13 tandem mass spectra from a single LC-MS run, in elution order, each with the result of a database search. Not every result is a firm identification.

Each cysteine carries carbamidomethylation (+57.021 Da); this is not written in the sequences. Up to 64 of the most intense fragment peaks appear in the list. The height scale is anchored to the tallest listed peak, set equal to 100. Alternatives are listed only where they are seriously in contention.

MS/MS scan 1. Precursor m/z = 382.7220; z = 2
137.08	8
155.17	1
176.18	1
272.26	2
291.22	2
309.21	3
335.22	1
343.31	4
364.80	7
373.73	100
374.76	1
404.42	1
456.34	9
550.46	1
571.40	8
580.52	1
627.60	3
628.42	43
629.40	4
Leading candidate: K(+8)GDLASR(+10) (99%)
Cleavages seen: 5 of 6
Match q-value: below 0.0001
Interpreted peaks:
176.18	b2-H2O
272.26	y2
291.22	b3-H2O
309.21	b3
343.31	y3
373.73	p-H2O++
456.34	y4
571.40	y5
628.42	y6
629.40	y6 isotope

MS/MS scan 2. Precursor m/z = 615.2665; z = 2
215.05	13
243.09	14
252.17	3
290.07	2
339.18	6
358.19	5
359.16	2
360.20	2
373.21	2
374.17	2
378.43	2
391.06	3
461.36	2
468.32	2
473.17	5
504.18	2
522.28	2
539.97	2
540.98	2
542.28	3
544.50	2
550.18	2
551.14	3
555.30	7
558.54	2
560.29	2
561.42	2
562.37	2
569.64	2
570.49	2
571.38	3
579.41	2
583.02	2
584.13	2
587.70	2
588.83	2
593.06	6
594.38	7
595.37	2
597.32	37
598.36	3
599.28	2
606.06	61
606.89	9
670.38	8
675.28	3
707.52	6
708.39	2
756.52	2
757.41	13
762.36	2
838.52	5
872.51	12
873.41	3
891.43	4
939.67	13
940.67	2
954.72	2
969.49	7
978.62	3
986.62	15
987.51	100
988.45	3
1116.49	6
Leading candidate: LEDDSDSESPK(+8) (99%)
Cleavages seen: 9 of 10
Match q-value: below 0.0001
Interpreted peaks:
215.05	a2
243.09	b2
252.17	y2
339.18	y3
358.19	b3
359.16	b3 isotope
468.32	y4
473.17	b4
542.28	b5-H2O
555.30	y5
560.29	b5
606.06	p-H2O++
670.38	y6
675.28	b6
757.41	y7
762.36	b7
872.51	y8
891.43	b8
969.49	y9-H2O
987.51	y9
988.45	y9 isotope
1116.49	y10

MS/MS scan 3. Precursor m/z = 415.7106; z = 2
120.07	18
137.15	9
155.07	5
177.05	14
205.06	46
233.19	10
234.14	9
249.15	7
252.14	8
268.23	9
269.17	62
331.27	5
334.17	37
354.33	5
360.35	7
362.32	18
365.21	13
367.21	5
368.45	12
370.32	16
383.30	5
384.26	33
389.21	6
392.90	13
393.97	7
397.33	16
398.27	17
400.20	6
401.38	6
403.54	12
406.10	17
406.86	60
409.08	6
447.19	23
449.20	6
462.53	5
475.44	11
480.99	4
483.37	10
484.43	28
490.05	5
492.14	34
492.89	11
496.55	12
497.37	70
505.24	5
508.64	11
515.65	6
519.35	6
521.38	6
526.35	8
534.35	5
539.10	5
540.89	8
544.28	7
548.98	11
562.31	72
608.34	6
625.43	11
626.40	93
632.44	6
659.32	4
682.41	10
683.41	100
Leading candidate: FGELDNK(+8) (99%)
Cleavages seen: 6 of 6
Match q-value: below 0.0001
Interpreted peaks:
137.15	y1-H2O
155.07	y1
205.06	b2
249.15	y4++
252.14	y2-NH3
269.17	y2
334.17	b3
367.21	y3-NH3
384.26	y3
406.86	p-H2O++
447.19	b4
497.37	y4
534.35	a5
544.28	b5-H2O
562.31	b5
608.34	y5-H2O
626.40	y5
659.32	b6-NH3
683.41	y6

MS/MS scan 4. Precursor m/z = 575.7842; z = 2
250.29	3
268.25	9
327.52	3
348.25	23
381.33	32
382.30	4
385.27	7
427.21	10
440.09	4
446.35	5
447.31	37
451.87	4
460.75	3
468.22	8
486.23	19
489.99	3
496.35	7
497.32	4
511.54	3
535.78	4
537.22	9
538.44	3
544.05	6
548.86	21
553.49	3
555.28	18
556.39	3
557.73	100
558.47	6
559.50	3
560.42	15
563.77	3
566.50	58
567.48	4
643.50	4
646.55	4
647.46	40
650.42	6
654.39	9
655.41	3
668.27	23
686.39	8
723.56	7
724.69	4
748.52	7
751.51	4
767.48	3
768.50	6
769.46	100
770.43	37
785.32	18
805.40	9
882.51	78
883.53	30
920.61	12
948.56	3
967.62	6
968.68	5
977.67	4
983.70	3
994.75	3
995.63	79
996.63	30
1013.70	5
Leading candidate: ETDGTSIVYR(+10) (99%)
Cleavages seen: 7 of 9
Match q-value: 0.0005
Interpreted peaks:
348.25	y2
385.27	b4-H2O
447.31	y3
486.23	b5-H2O
560.42	y4
566.50	p-H2O++
647.46	y5
686.39	b7-H2O
748.52	y6
805.40	y7
920.61	y8
948.56	b9-H2O

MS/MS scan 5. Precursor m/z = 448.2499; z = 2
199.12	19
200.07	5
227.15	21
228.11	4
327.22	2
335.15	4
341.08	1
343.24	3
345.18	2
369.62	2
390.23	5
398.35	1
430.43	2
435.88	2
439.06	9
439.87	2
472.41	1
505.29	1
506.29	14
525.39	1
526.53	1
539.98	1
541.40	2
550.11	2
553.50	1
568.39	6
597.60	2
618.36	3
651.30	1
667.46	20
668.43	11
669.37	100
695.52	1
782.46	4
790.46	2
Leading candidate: ILYYTGR(+10) (99%)
Cleavages seen: 4 of 6
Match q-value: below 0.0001
Interpreted peaks:
199.12	a2
227.15	b2
335.15	y5++
343.24	y3
390.23	b3
439.06	p-H2O++
506.29	y4
669.37	y5
782.46	y6

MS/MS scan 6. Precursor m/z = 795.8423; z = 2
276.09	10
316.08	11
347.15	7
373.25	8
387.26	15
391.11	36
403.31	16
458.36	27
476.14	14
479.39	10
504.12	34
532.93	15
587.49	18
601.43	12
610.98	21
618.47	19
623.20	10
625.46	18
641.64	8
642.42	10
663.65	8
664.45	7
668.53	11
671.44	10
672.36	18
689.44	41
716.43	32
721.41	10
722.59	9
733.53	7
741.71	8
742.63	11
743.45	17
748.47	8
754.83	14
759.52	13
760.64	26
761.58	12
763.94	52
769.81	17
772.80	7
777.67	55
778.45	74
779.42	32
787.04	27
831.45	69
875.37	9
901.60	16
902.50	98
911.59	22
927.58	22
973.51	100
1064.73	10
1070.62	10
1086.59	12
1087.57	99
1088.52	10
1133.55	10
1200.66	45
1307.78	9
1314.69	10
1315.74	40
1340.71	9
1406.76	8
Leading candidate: M(ox)QDLNAADEEAAMR(+10) (99%)
Cleavages seen: 11 of 13
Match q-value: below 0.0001
Interpreted peaks:
276.09	b2
373.25	b3-H2O
387.26	y3
391.11	b3
458.36	y4
504.12	b4
587.49	y5
618.47	b5
671.44	b6-H2O
672.36	b6-NH3
689.44	b6
716.43	y6
743.45	b7-NH3
787.04	p-H2O++
831.45	y7
875.37	b8
902.50	y8
973.51	y9
1087.57	y10
1088.52	y10 isotope
1133.55	b10
1200.66	y11
1315.74	y12
1406.76	b13

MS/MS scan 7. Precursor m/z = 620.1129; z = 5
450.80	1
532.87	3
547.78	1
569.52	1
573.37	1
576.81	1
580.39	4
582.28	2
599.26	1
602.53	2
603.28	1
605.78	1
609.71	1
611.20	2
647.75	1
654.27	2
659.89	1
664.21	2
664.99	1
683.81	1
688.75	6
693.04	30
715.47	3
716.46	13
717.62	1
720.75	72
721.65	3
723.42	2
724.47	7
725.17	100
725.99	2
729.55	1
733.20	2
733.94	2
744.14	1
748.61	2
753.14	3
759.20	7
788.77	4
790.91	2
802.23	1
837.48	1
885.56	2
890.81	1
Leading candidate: SLQDK(+8)LENSNGEHTAVATVHDISDTIQR(+10) (65%)
Interpreted peaks:
580.39	b5

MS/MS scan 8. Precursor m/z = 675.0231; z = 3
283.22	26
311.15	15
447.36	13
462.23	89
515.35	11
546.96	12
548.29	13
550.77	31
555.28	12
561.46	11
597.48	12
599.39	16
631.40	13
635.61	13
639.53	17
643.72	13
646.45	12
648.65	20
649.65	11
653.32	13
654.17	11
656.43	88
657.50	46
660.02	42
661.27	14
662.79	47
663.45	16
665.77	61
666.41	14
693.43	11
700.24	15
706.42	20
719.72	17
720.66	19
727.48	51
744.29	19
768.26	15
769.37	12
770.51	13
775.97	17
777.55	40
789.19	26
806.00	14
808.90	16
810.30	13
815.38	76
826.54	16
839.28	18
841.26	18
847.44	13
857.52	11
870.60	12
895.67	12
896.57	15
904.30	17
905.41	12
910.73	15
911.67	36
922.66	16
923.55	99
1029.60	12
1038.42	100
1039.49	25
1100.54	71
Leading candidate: K(+8)AEEMFLGDAPVAPIYQK(+8) (99%)
Cleavages seen: 9 of 17
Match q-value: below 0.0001
Interpreted peaks:
283.22	y2
462.23	y8++
515.35	b9++
550.77	b10++
555.28	y10++
599.39	b11++
656.43	y5
657.50	y5 isotope
727.48	y6
744.29	b6
826.54	y7
857.52	b7
923.55	y8
1029.60	b9
1100.54	b10

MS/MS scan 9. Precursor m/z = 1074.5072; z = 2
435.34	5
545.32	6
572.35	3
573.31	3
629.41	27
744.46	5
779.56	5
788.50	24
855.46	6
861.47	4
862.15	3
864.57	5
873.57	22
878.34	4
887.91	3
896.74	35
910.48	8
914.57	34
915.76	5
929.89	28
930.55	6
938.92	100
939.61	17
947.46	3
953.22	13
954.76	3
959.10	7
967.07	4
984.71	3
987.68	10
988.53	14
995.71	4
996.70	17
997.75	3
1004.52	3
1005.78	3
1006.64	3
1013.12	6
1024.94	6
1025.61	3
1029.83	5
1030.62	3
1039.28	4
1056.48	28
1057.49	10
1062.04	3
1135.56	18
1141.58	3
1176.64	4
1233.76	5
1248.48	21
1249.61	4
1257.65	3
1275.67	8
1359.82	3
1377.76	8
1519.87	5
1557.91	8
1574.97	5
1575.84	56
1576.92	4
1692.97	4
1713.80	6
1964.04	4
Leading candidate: VGDGPFPTELFDEDGHHIR(+10) (99%)
Cleavages seen: 16 of 18
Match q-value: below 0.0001
Interpreted peaks:
435.34	y3
545.32	a6
572.35	y4
573.31	b6
629.41	y5
744.46	y6
788.50	y13++
855.46	y7-H2O
862.15	y14++
873.57	y7
910.48	y15++
938.92	y16++
987.68	y17-H2O++
988.53	y8
996.70	y17++
1024.94	y18++
1135.56	y9
1248.48	y10
1249.61	y10 isotope
1257.65	b12-H2O
1275.67	b12
1359.82	y11-H2O
1377.76	y11
1519.87	b14
1557.91	y13-H2O
1575.84	y13
1576.92	y13 isotope
1713.80	b16
1964.04	b18

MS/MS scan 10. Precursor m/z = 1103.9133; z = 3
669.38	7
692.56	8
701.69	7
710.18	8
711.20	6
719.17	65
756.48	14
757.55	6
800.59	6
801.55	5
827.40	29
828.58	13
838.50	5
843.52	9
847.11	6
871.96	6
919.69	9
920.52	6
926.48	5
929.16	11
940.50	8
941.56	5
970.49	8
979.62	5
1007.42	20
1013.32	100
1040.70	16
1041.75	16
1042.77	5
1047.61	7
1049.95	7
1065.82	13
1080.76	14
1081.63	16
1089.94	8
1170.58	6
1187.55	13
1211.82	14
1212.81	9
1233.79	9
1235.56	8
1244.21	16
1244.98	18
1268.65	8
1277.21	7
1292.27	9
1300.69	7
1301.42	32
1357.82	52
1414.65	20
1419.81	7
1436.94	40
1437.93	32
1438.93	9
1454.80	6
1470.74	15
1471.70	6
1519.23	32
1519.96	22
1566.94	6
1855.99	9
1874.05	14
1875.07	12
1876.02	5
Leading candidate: DGTPIILLNDHYTLGSYPQIGTIASYHLTK(+8) (99%)
Cleavages seen: 15 of 29
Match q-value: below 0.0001
Interpreted peaks:
669.38	y5
692.56	b7-H2O
719.17	y13++
756.48	y6
757.55	y6 isotope
800.59	y14++
847.11	b16-H2O++
919.69	b9-H2O
920.52	b9-H2O isotope
940.50	y8
941.56	y8 isotope
979.62	y18++
1013.32	y27+++
1041.75	y9
1042.77	y9 isotope
1065.82	y29+++
1080.76	y10-H2O
1081.63	y10-NH3
1187.55	y21++
1211.82	y11
1212.81	y11 isotope
1244.21	y22++
1300.69	y23++
1419.81	y13-NH3
1436.94	y13
1437.93	y13 isotope
1470.74	y26++
1519.23	y27++
1566.94	b14
1855.99	b17-H2O
1874.05	b17
1875.07	b17 isotope

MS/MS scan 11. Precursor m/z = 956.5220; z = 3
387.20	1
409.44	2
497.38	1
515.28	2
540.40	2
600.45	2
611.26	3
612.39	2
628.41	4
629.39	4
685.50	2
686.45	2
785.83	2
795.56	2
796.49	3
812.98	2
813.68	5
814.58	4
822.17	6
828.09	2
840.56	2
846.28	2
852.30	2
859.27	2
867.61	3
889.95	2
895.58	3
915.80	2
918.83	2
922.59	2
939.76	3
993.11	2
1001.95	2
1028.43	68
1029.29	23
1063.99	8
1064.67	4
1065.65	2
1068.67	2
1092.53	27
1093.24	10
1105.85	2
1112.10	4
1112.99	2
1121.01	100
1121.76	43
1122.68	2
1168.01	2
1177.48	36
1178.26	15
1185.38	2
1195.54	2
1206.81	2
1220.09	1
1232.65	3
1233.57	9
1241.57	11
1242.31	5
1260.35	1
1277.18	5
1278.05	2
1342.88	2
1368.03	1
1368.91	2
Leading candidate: LAMAQLGGAPQLDLQMAVVNALK(+8)ENGAK(+8) (90%)
Cleavages seen: 7 of 27
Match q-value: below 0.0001
Interpreted peaks:
515.28	b5
611.26	b6-NH3
628.41	b6
796.49	b9-NH3
813.68	b9
828.09	y24+++
859.27	y16++
1028.43	y19++
1063.99	y20++
1092.53	y21++
1121.01	y22++
1177.48	y23++
1241.57	y24++

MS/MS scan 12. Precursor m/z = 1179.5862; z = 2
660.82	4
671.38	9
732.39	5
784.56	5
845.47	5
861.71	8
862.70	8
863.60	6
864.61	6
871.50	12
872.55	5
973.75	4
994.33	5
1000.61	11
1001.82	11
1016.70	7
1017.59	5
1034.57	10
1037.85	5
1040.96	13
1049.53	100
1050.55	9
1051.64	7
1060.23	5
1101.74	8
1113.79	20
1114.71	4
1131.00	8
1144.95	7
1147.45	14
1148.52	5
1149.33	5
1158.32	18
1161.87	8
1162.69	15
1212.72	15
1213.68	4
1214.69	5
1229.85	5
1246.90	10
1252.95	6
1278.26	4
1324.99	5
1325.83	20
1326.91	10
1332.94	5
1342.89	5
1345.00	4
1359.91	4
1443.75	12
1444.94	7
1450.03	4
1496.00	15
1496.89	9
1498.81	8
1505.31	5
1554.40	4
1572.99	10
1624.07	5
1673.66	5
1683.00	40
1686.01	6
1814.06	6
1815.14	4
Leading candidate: EGMEVQIQTYEGETIGVELPK(+8) (35%)
Interpreted peaks:
864.61	y8
1162.69	y11-NH3 or b10-NH3
1342.89	y12
1443.75	y13
1444.94	y13 isotope

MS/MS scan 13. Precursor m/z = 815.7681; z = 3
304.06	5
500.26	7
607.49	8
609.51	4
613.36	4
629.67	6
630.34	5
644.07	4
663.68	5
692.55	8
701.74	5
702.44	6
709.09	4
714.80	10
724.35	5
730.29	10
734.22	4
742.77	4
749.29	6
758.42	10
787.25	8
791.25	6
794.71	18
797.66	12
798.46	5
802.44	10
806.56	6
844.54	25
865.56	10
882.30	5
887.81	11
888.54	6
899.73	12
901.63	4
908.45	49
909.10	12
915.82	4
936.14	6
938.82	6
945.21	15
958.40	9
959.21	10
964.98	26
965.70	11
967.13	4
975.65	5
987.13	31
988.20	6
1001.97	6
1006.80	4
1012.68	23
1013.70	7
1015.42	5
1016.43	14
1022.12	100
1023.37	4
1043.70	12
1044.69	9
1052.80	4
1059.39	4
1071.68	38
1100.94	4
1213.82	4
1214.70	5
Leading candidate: DGMVNLQDIVEDIVIIEK(+8)PMR(+10) (90%)
Cleavages seen: 6 of 20
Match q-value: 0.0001
Interpreted peaks:
304.06	b3
500.26	b5-NH3
613.36	b6-NH3
630.34	b6
714.80	y18+++
730.29	y12++ or a7
758.42	b7
787.25	y13++
844.54	y14++
899.73	y15-H2O++
908.45	y15++
958.40	a9
964.98	y16++
1022.12	y17++
1071.68	y18++

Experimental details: Organism(s): Staphylococcus aureus subsp. aureus str. Newman. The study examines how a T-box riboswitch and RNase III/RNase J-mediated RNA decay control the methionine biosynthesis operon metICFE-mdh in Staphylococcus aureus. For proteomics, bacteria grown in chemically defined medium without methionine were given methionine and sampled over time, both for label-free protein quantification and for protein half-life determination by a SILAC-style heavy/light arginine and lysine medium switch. The protein sample was treated with trypsin for digestion. Tandem mass spectra were obtained by CID. Fragments were measured at unit resolution, so match them within 0.5 m/z.